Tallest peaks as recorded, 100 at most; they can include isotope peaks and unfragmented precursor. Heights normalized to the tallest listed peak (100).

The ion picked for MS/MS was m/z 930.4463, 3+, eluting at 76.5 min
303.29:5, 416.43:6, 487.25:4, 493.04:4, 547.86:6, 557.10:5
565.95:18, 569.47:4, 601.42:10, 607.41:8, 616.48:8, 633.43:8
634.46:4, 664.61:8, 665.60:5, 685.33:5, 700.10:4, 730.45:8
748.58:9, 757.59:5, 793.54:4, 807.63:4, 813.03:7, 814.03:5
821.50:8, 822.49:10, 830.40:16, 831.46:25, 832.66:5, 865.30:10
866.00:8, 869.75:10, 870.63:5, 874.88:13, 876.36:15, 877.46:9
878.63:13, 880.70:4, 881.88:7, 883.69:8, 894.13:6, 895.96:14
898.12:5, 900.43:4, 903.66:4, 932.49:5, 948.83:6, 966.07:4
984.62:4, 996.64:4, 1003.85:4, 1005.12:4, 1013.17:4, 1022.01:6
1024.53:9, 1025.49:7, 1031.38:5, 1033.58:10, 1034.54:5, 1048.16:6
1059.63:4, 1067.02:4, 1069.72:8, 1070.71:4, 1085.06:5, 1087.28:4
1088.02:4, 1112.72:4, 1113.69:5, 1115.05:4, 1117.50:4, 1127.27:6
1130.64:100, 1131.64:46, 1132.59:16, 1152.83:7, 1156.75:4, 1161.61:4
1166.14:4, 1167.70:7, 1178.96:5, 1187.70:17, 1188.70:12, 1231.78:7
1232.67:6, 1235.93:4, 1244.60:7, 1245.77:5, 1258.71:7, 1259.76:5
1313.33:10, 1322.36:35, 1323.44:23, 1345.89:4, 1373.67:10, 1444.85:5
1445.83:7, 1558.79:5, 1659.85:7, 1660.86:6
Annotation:
- 303.29: y2 +RQ
- 487.25: y4 +AL
- 601.42: y5 +N
- 730.45: y6 +E
- 831.46: y7 +T
- 932.49: y8 +T
- 1033.58: y9 +T
- 1130.64: y10 +P
- 565.95: y10^2
- 1231.78: y11 +T
- 633.43: b5
- 748.58: b6 +D
- 1024.53: b8 +EF
- 1258.71: b10 +YA
- 1373.67: b11 +D
- 1444.85: b12 +A
- 1558.79: b13 +N
- 1659.85: b14 +T
- 830.40: b14^2
- 1322.36: b23^2
- 664.61: y12-18^2
- 1313.33: b23-18^2
- 1187.70: b9 or b21^2
- 634.46: b5 iso1
- 1025.49: b8 iso1
- 1034.54: y9 iso1
- 1131.64: y10 iso1
- 1232.67: y11 iso1
- 1259.76: b10 iso1
- 1660.86: b14 iso1
Best match: YKDLIDEFYADANTPTTTENALRQ 0.99
Precursor mass error: -0.8 ppm
Intensity explained: 48%
Bonds covered: 16 of 23
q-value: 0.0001
Source protein: Long-chain-fatty-acid--CoA ligase ACSBG2 (ACSBG2, A0A8V1AJB1)
Taxon: Gallus gallus
Order not fixed by the main ion series: Y1-I5, E7-F8, Y9-A10, A21-L22

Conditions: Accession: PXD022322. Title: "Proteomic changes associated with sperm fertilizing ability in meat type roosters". Species of origin: Gallus gallus. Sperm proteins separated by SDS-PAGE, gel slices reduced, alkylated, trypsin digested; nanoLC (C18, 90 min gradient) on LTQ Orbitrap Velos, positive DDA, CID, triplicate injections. Recorded for this sample: material: spermatozoa. Protein cleavage by trypsin. Spectrometer: LTQ Orbitrap Velos. Fragment tolerance: 0.5 m/z.